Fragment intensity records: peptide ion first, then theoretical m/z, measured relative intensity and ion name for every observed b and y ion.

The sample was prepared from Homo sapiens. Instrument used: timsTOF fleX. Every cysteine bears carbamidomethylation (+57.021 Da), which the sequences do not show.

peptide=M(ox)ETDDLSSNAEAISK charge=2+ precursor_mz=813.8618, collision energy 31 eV
906.453; 999 (y(9)),
347.229; 968 (y(3)),
234.145; 947 (y(2)),
493.160; 865 (b(4)),
418.266; 773 (y(4)),
378.133; 700 (b(3)),
618.346; 659 (y(6)),
808.303; 628 (b(7)),
608.187; 577 (b(5)),
721.271; 556 (b(6)),
1209.458; 525 (b(11)),
819.421; 515 (y(8)),
1393.579; 463 (b(13)),
1019.537; 453 (y(10)),
732.389; 443 (y(7)),
1134.564; 391 (y(11)),
1350.638; 319 (y(13)),
895.335; 278 (b(8)),
1009.378; 227 (b(9)),
1249.591; 227 (y(12))

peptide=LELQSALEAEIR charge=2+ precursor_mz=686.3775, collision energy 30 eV
488.283; 999 (y(4)),
888.479; 479 (y(8)),
1129.621; 467 (y(10)),
617.325; 432 (y(5)),
730.409; 333 (y(6)),
1016.537; 333 (y(9)),
484.277; 269 (b(4)),
884.472; 158 (b(8)),
801.446; 129 (y(7))

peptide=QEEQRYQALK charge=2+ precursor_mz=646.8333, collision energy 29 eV
962.433; 999 (b(7)),
1146.554; 928 (b(9)),
1033.470; 757 (b(8)),
459.293; 728 (y(4)),
834.374; 528 (b(6)),
258.108; 128 (b(2))

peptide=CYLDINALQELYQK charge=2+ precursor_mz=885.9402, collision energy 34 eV
437.185; 999 (b(3)),
438.235; 839 (y(3)),
275.171; 826 (y(2)),
808.420; 777 (y(6)),
850.376; 765 (b(7)),
665.296; 752 (b(5)),
1220.562; 469 (b(10)),
992.541; 444 (y(8)),
552.212; 395 (b(4)),
921.504; 259 (y(7)),
1106.584; 123 (y(9)),
779.339; 111 (b(6))

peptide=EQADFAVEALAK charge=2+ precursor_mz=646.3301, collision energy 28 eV
701.419; 999 (y(7)),
531.314; 962 (y(5)),
630.382; 697 (y(6)),
963.515; 614 (y(9)),
848.488; 586 (y(8)),
331.234; 449 (y(3)),
1034.552; 422 (y(10)),
402.271; 330 (y(4)),
591.241; 211 (b(5)),
761.346; 82 (b(7))

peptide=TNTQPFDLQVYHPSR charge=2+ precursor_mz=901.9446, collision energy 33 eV
359.204; 999 (y(3)),
216.098; 965 (b(2)),
804.352; 696 (b(7)),
886.453; 606 (y(7)),
496.263; 427 (y(4)),
999.537; 247 (y(8)),
1358.685; 146 (y(11))

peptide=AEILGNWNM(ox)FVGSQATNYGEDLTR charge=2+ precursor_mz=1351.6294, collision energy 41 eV
1139.533; 999 (y(10)),
853.405; 907 (y(7)),
1068.496; 631 (y(9)),
1411.645; 486 (y(13)),
598.320; 131 (b(6))

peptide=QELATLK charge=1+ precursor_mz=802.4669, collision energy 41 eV
442.230; 999 (b(4)),
543.277; 475 (b(5)),
432.282; 300 (y(4)),
258.108; 237 (b(2)),
371.193; 237 (b(3))